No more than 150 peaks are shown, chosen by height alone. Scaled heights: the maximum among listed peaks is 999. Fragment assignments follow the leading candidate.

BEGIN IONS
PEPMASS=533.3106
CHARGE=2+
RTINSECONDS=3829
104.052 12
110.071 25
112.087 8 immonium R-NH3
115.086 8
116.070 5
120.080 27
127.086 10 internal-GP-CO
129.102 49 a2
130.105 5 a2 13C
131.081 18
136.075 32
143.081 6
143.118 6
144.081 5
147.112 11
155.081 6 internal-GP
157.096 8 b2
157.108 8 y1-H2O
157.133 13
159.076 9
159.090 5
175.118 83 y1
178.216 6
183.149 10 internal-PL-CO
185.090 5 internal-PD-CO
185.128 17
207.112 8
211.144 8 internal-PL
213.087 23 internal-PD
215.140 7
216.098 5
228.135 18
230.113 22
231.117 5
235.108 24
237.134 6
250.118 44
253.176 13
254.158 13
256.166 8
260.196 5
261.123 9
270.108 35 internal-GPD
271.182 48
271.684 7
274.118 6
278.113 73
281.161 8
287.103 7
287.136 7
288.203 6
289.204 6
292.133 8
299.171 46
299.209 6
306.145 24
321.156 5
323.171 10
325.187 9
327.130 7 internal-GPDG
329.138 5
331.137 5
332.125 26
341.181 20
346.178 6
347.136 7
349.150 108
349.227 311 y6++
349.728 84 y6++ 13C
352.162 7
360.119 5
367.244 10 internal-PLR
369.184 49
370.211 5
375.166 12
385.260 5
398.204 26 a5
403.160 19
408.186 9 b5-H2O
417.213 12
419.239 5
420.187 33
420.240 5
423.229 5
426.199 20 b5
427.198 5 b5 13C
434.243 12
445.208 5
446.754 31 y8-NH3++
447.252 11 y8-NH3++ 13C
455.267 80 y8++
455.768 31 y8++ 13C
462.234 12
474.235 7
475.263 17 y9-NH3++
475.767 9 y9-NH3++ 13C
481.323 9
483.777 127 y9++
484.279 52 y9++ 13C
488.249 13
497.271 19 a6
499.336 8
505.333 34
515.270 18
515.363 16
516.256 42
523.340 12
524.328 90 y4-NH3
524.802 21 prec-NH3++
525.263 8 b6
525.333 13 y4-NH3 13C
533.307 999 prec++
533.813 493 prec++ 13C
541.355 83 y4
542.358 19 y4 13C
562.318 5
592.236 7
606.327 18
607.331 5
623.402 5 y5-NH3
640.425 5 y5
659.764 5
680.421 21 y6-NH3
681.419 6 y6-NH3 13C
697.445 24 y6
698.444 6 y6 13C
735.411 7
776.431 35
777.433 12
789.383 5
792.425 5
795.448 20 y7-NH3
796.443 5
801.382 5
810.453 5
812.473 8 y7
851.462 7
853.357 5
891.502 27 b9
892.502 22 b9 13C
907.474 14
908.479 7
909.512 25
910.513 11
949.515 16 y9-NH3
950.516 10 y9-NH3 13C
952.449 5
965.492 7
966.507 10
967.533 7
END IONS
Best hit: VGPDGVPLRR (confidence 99%)
Theoretical neutral mass: 1064.6091 Da | Precursor mass error: -2.3 ppm | Share of listed intensity explained: 68% | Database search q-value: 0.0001 | From protein: Glutathione peroxidase 1 (GPX1, P07203) | Residues: 169-178 | Species: Homo sapiens | Neutral mass: 1064.607 Da | Order taken from the database: P7-R9

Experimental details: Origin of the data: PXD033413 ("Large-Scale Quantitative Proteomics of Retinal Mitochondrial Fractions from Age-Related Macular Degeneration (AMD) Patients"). Sampled organism(s): Homo sapiens. Conditions of this sample: material: retinal pigment epithelium, organelle-enriched fraction; clinical group: early AMD (Minnesota Grading System stage 2). Protease used: trypsin. Acquired on Orbitrap Fusion Lumos.